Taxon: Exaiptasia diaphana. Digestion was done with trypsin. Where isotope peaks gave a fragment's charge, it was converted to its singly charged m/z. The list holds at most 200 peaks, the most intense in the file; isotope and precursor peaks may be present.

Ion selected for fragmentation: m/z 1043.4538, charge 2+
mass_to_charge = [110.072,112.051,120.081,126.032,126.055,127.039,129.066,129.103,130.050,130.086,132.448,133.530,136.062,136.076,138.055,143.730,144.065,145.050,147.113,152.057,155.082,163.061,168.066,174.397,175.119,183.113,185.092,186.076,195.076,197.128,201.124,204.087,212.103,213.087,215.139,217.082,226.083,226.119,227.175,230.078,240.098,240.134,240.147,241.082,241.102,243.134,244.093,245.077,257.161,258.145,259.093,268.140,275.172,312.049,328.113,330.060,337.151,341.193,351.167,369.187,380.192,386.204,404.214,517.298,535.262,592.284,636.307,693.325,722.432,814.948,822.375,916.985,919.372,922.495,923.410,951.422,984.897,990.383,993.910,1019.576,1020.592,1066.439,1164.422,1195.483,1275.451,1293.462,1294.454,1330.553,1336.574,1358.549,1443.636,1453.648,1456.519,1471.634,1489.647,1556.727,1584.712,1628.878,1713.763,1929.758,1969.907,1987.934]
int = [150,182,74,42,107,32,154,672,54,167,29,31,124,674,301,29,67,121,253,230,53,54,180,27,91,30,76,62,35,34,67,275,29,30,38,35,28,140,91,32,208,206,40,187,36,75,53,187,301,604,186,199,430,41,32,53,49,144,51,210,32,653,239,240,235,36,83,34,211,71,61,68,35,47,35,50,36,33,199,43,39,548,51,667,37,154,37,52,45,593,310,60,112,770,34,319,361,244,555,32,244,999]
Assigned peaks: 129.103: y1-18, 130.086: y1-17, 136.076: imm Y, 147.113: y1, 215.139: int(IE-28), 217.082: int(ED-28), 227.175: int(LI), 240.147: a2, 241.082: int(EE-18), 243.134: int(IE), 245.077: int(ED), 257.161: y2-18, 258.145: y2-17, 259.093: int(EE), 268.140: b2, 275.172: y2, 341.193: a3, 369.187: b3, 386.204: y3-18, 404.214: y3, 517.298: y4, 535.262: b5-98, 636.307: b6-98, 693.325: b7-98, 822.375: b8-98, 922.495: y7, 951.422: b9-98, 1066.439: b10-98, 1164.422: b10, 1195.483: b11-98, 1275.451: b11-18, 1293.462: b11, 1358.549: b12-98, 1456.519: b12, 1471.634: b13-98, 1584.712: b14-98, 1713.763: b15-98
Sequences that fit:
#1 [-17.0265]-QRTPS[+79.9663]TGEEDEYLIEQK (90%)
Modifications: cyclisation to pyroglutamate on the N-terminus and phosphorylation on S5 | Elemental formula: C85H133N22O37P | Error: -0.4 ppm | Explained intensity: 59% | Measured neutral mass: 2084.893 Da | Stretches of unproven order: Q1-R2, P4-D10